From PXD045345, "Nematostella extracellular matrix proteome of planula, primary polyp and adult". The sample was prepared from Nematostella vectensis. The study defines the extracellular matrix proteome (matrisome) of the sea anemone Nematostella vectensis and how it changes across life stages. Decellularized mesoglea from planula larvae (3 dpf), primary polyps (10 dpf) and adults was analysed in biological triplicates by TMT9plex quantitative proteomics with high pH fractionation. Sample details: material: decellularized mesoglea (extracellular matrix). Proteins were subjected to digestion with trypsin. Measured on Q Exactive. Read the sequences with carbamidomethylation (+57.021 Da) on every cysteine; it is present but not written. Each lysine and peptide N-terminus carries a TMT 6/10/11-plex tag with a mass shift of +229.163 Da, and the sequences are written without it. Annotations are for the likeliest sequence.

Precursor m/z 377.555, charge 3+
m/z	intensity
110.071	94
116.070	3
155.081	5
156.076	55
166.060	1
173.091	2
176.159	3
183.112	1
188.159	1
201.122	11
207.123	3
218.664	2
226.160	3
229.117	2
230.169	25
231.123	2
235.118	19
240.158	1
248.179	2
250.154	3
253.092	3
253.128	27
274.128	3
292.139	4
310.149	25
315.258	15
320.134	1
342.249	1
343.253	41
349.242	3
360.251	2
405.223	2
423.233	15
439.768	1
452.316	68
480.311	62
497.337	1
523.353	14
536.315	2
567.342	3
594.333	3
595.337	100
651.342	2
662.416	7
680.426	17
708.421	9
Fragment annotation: 110.071 immonium H, 155.081 int GP, 156.076 y1+, 201.122 int DI-CO, 229.117 int DI, 230.169 whole tag, 235.118 y2-H2O+, 253.092 int HD, 253.128 y2+, 292.139 y3-H2O+, 310.149 y3+, 315.258 a1+, 343.253 b1+, 405.223 y4-H2O+, 423.233 y4+, 439.768 b6++, 452.316 a2+, 480.311 b2+, 536.315 y5+, 567.342 a3+, 595.337 b3+, 651.342 y6+, 680.426 a4+, 708.421 b4+
Suggested sequence: LHDILGPH
Confidence: confident, 99%
Modified residues: only the fixed ones; Molecular formula: C49[13C]4H84N13[15N]O13; Bonds covered: 7 of 7; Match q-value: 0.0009; Organism: Nematostella vectensis; Precursor neutral mass: 1129.643 Da; Termini: one end was not made by the enzyme; Residues whose order the peaks leave open: none